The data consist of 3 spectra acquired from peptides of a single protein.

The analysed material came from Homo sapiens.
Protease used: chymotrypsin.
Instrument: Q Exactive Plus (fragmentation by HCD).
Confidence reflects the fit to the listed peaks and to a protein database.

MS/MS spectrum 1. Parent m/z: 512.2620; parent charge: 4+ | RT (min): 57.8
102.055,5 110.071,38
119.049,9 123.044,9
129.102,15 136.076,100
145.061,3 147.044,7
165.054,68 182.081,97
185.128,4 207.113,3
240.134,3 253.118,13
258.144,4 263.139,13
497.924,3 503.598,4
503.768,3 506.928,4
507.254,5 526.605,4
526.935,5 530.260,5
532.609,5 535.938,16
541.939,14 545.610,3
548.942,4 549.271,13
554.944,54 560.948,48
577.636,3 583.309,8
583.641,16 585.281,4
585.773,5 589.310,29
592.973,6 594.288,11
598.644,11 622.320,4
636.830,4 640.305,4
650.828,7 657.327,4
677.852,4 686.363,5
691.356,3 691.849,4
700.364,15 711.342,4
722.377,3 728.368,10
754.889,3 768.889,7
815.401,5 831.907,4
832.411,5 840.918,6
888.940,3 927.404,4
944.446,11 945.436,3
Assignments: 102.06 -> Imm-E; 110.07 -> Imm-H; 136.08 -> Imm-Y; 145.06 -> internal SG; 182.08 -> y1; 185.13 -> internal LA; 240.13 -> internal EK-H2O; 253.12 -> y2; 258.14 -> internal EK; 541.94 -> b15(3+); 560.95 -> b16(3+); 585.28 -> b11-H2O(2+); 585.77 -> b11-NH3(2+); 594.29 -> b11(2+); 598.64 -> b17(3+); 622.32 -> b18(3+); 640.31 -> b6-NH3; 650.83 -> b12(2+); 657.33 -> b6; 691.36 -> b13-H2O(2+); 691.85 -> b13-NH3(2+); 700.36 -> b13(2+); 711.34 -> b7-NH3; 728.37 -> b7; 768.89 -> b14(2+); 815.40 -> b8; 831.91 -> b16-H2O(2+); 832.41 -> b16-NH3(2+); 840.92 -> b16(2+); 888.94 -> b17-NH3(2+); 927.40 -> b9-NH3; 944.45 -> b9
Candidate peptides:
1. QDRISGASEKDIVHSGLAY (confidence 99%)

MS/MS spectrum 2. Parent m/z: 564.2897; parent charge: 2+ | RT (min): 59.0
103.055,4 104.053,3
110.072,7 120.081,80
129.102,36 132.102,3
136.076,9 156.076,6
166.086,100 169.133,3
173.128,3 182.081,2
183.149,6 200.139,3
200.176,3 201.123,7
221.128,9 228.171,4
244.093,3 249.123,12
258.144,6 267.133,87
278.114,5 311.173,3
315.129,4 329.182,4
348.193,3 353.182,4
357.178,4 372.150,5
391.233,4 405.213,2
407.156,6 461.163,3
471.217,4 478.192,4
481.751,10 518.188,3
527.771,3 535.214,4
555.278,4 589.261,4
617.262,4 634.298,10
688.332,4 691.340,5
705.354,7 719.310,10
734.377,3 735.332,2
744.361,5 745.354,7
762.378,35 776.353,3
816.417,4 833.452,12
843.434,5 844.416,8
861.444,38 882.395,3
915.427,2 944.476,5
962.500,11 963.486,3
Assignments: 120.08 -> Imm-F; 136.08 -> Imm-Y; 166.09 -> y1; 173.13 -> internal VT-CO; 200.18 -> a2; 201.12 -> internal VT; 228.17 -> b2; 244.09 -> internal NE; 249.12 -> y2-H2O; 258.14 -> internal GVT; 267.13 -> y2; 278.11 -> internal YN; 315.13 -> internal NEA; 329.18 -> internal AGVT; 348.19 -> y3-H2O; 353.18 -> b6(2+); 357.18 -> internal EAGV; 372.15 -> internal NEAG; 391.23 -> b3; 405.21 -> y4-H2O; 407.16 -> internal YNE; 478.19 -> internal YNEA; 481.75 -> b9(2+); 688.33 -> b6-NH3; 705.35 -> b6; 734.38 -> a7; 744.36 -> b7-H2O; 745.35 -> b7-NH3; 762.38 -> b7; 833.45 -> a8; 843.43 -> b8-H2O; 844.42 -> b8-NH3; 861.44 -> b8; 882.40 -> y8-H2O; 944.48 -> b9-H2O; 962.50 -> b9
Candidate peptides:
1. KVYNEAGVTF (confidence 99%)

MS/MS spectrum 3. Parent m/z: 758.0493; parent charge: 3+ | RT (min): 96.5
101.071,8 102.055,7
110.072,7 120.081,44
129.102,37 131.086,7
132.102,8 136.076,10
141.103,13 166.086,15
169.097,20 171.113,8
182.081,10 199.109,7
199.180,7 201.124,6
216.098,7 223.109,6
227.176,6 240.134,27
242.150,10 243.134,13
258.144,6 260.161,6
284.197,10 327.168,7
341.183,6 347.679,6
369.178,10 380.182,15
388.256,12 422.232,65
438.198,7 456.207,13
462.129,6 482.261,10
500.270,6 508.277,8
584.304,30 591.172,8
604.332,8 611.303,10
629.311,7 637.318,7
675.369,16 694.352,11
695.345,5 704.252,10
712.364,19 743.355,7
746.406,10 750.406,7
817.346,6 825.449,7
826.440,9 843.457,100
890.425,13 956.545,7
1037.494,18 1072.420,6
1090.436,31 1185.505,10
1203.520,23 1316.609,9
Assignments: 101.07 -> Imm-Q; 102.06 -> a1; 132.10 -> y1; 141.10 -> internal PA-CO; 169.10 -> internal PA; 199.18 -> internal IL-CO; 201.12 -> internal SI; 227.18 -> internal IL; 240.13 -> internal PAA; 242.15 -> y2-H2O; 243.13 -> y2-NH3; 258.14 -> internal EK; 260.16 -> y2; 327.17 -> internal PAAS; 369.18 -> b4-H2O; 388.26 -> y3; 422.23 -> y8(2+); 456.21 -> internal PAASE; 462.13 -> internal ADC[Carbamidomethyl]D; 482.26 -> b5-H2O; 500.27 -> b5; 584.30 -> internal PAASEK; 604.33 -> y5; 611.30 -> b6-H2O; 629.31 -> b6; 675.37 -> y6; 746.41 -> y7; 825.45 -> y8-H2O; 843.46 -> y8; 956.55 -> y9; 1072.42 -> b10-H2O; 1090.44 -> b10; 1185.51 -> b11-H2O; 1203.52 -> b11; 1316.61 -> b12
Candidate peptides:
1. EGSILEADC[Carbamidomethyl]DILIPAASEKQL (confidence 99%)

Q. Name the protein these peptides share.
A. Glutamate dehydrogenase 1, mitochondrial (GLUD1, P00367).

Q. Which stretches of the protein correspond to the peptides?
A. EGSILEADCDILIPAASEKQL (368-388), QDRISGASEKDIVHSGLAY (494-512), KVYNEAGVTF (548-557).

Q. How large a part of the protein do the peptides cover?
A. Coverage = 50/558 residues = 9%.